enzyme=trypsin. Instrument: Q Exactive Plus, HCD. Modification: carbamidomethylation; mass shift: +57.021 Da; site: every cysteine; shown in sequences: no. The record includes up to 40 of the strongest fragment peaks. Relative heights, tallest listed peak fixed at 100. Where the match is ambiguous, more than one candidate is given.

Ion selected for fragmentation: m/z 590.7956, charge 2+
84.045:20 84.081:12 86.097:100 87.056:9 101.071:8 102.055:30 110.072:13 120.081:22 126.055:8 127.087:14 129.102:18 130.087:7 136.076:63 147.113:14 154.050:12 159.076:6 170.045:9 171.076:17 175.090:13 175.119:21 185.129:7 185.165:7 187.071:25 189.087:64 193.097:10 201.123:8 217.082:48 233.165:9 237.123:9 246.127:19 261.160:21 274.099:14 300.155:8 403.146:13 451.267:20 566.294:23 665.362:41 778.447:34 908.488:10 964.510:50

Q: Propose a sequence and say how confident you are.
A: SEGEIVDLYR
Confidence: very strong

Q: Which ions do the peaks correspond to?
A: 175.119 -> y1; 451.267 -> y3; 566.294 -> y4; 665.362 -> y5; 778.447 -> y6; 964.510 -> y8; 217.082 -> b2; 403.146 -> b4; 189.087 -> a2; 159.076 -> EG-CO internal; 187.071 -> EG internal; 300.155 -> GEI internal; 84.045 -> Imm-E-H2O; 86.097 -> Imm-L/I; 102.055 -> Imm-E; 136.076 -> Imm-Y